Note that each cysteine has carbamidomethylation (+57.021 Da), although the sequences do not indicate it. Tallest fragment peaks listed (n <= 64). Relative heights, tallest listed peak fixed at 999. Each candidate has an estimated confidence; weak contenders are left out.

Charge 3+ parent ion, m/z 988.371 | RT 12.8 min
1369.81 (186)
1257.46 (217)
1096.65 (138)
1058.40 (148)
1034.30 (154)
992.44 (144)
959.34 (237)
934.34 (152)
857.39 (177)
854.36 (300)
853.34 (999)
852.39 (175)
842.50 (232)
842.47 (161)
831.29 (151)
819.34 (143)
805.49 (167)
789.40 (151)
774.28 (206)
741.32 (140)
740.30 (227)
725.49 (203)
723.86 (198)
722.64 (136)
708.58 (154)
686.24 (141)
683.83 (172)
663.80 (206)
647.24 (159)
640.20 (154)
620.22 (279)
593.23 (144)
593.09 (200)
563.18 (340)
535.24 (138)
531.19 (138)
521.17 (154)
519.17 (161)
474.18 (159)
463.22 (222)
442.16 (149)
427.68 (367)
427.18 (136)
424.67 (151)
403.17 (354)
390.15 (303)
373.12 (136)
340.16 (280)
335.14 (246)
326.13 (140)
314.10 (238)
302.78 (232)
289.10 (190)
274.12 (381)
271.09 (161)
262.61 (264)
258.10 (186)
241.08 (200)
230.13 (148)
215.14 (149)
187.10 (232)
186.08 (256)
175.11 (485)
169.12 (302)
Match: LCECGPGGQVTCQEGADCEPYEECR selected as M+2 (confidence 65%)
Precursor neutral mass: 2962.091 Da (M+2 peak)
What each peak is:
175.11 y(1)
274.12 b(2)
335.14 y(2)
340.16 internal PGGQ
403.17 b(3)
427.18 y(6)++
427.68 y(6)++ iso1
593.23 y(4)
620.22 b(5)
774.28 b(7)
853.34 y(6)
1257.46 y(9)

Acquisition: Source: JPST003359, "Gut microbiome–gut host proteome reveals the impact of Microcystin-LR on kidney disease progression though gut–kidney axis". Proteins were proteolysed with trypsin.